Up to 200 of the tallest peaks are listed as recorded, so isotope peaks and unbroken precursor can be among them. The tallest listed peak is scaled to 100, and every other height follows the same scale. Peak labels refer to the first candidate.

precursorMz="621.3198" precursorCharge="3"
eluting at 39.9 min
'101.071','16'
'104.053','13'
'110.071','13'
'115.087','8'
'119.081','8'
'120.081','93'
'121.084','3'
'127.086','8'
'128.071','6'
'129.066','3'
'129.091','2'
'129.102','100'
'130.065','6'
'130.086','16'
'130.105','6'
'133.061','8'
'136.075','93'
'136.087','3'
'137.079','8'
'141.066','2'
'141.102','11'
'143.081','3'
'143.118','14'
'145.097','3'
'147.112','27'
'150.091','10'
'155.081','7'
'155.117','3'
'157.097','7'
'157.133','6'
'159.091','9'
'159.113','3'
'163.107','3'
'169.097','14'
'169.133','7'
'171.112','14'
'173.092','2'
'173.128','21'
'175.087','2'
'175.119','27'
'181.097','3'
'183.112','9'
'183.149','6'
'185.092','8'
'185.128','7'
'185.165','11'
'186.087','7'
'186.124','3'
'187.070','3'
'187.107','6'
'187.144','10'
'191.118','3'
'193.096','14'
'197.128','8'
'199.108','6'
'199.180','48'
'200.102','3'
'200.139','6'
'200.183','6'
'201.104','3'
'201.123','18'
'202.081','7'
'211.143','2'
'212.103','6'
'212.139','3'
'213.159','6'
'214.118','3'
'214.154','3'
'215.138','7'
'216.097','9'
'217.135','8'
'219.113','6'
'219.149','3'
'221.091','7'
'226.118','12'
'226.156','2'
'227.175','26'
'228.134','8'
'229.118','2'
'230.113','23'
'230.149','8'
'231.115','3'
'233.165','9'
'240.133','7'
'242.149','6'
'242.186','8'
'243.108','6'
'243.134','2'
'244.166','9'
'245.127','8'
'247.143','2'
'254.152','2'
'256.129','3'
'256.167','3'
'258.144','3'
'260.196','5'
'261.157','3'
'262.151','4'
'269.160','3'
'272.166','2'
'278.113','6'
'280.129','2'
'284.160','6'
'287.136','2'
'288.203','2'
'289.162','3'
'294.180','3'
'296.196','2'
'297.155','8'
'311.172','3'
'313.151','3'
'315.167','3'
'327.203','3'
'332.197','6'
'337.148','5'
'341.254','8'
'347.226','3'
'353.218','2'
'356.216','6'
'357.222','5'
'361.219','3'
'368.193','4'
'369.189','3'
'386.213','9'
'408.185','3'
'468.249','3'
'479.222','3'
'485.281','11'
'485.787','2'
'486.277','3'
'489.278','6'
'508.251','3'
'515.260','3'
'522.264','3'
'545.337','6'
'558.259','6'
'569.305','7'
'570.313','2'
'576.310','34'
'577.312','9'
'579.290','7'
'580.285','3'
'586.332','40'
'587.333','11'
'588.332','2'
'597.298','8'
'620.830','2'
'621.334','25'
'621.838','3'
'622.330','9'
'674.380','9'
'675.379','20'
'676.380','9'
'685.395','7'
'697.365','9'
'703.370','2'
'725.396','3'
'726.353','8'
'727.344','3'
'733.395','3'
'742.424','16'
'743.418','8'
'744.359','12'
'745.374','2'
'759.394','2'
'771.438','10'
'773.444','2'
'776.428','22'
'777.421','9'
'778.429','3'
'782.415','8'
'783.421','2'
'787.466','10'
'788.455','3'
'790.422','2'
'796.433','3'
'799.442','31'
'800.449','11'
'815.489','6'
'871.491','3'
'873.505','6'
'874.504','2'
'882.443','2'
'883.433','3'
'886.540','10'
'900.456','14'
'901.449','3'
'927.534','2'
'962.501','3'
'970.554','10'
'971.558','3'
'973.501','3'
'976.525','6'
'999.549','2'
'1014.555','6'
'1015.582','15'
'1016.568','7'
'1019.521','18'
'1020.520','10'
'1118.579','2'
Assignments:
y1	133.061
y3	386.213
y4	485.281
y5	586.332
y6	685.395
y7	742.424
y8	799.442
y9	962.501
y10	1019.521
b2	230.113
b3	287.136
b7	597.298
b8	744.359
b10	900.456
y3-NH3	369.189
y5-NH3	569.305
y7-NH3	725.396
y8-NH3	782.415
b2-H2O	212.103
b6-H2O	508.251
b7-H2O	579.290
b8-H2O	726.353
b8-NH3	727.344
b10-H2O	882.443
b10-NH3	883.433
int. AAA	214.118
int. GPA	226.118
int. PAA	240.133
int. GVT	258.144
int. GYG	278.113
int. GPAA	297.155
int. PAAA	311.172
int. GGVT	315.167
int. TVR	357.222
Q immonium	101.071
F immonium	120.081
Y immonium	136.075
F immonium isotope	121.084
Y immonium isotope	137.079
b2 isotope	231.115
y5-NH3 isotope	570.313
y5 isotope	587.333
y5 2nd isotope	588.332
y8-NH3 isotope	783.421
y8 isotope	800.449
y10 isotope	1020.520
Sequence: TQGPAAAFVGYGGVTVRPN (prob. 99%)
Formula: C83H128N24O25; Theoretical neutral mass: 1860.9482 Da; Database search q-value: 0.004; Observed mass: 1860.938 Da

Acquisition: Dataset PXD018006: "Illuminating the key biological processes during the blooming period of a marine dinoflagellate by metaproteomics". The sample was taken from Prorocentrum donghaiense. Sample conditions: material: cells (field phytoplankton); setting: coastal sea, dinoflagellate bloom area; extract: tryptic peptides, high-pH reversed-phase fraction. Proteins were proteolysed with trypsin. Fragmentation by HCD; spectra measured on Q Exactive HF.